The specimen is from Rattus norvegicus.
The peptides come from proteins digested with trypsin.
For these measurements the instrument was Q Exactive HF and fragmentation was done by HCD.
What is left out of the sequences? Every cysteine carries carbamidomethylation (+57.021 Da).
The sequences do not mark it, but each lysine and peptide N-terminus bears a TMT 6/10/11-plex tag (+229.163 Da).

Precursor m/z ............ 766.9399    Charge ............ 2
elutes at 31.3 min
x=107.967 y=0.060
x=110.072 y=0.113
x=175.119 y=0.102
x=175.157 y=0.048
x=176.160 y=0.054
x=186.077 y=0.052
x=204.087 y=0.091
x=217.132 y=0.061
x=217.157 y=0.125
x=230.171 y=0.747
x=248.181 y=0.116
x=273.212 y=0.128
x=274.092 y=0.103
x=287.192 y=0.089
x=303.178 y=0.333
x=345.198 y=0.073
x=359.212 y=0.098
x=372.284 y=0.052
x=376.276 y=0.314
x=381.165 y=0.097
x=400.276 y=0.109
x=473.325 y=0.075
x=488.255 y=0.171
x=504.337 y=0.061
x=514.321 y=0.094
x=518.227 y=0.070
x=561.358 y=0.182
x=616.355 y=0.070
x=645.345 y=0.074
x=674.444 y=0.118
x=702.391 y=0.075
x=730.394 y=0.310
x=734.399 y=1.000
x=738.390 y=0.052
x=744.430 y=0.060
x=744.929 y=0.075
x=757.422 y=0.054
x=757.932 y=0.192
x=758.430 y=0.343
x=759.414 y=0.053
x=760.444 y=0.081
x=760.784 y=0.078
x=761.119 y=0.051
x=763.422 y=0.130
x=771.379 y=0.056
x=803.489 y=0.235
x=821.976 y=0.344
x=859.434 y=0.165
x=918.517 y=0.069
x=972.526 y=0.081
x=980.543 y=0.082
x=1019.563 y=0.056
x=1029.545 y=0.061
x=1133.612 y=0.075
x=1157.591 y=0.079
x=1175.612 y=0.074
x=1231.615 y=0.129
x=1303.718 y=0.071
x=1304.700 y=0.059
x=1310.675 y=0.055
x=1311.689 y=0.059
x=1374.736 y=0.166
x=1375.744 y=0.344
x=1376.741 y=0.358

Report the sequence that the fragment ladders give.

For precursor m/z 766.9399 and charge 2+: neutral mass 1531.865 Da.

y series | from C-terminus | start H2O + H+ (19.018):
y1 376.276: +357.258 = K(+229.16)
y2 504.337: +128.061 = Q
y3 561.358: +57.021 = G
y4 674.444: +113.086 = L/I
y5 803.489: +129.045 = E
y6 918.517: +115.028 = D
y7 1019.563: +101.046 = T
y8 1133.612: +114.049 = N
Interval from the last y ion to the full peptide (MH+): 399.26 = a gap (could be A + V, or G + L/I, after taking off the terminal +229.16, in either order)

Starting from a proton (1.007), the b series reads from the N-terminus:
b1 287.192: +286.185 = G with the terminal +229.16
b2 400.276: +113.084 = L/I
b3 514.321: +114.045 = N
b5 730.394: +216.073 = a gap (could be D + T, or E + S, in either order)
b6 859.434: +129.040 = E
b7 972.526: +113.092 = L/I
b8 1029.545: +57.019 = G
b9 1157.591: +128.046 = Q
Subtract the last b ion from the whole peptide (MH+, less water): 357.27 = K(+229.16)

Match = GLNTDELGQK, mass (calc.) = 1531.861 Da. The steps do not tell L from I, so the letters chosen there are not shown by the ladders.

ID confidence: 99%
Ions assigned:
m/z 230.171: cleaved tag
m/z 287.192: b1
m/z 372.284: a2
m/z 376.276: y1
m/z 400.276: b2
m/z 504.337: y2
m/z 514.321: b3
m/z 561.358: y3
m/z 674.444: y4
m/z 730.394: b5
m/z 757.932: precursor-H2O^2
m/z 758.430: precursor-NH3^2
m/z 803.489: y5
m/z 859.434: b6
m/z 918.517: y6
m/z 972.526: b7
m/z 1019.563: y7
m/z 1029.545: b8
m/z 1133.612: y8
m/z 1157.591: b9